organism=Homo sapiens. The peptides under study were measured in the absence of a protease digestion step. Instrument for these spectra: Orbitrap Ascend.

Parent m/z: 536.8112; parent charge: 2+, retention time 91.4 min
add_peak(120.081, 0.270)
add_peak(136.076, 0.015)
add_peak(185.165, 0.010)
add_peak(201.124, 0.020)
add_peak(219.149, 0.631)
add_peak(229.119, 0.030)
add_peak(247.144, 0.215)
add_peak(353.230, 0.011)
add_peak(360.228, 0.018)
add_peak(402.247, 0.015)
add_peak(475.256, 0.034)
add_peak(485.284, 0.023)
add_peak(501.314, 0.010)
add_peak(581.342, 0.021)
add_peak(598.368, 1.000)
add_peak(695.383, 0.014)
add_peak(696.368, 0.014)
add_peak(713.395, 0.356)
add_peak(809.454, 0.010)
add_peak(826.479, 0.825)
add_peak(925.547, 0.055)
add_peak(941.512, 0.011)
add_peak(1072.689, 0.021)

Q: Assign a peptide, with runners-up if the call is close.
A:
#1 FVIDPVRNL (very strong, 99%)

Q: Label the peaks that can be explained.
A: immonium F at 120.081 | a2 at 219.149 | y2-NH3 at 229.119 | b2 at 247.144 | internal-PVR at 353.230 | b3 at 360.228 | y3 at 402.247 | b4 at 475.256 | y4 at 501.314 | y5-NH3 at 581.342 | y5 at 598.368 | y6-H2O at 695.383 | y6-NH3 at 696.368 | y6 at 713.395 | y7 at 826.479 | y8 at 925.547 | b8 at 941.512

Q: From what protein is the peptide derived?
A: Epiplakin (EPPK1, P58107), residues 2271 to 2279.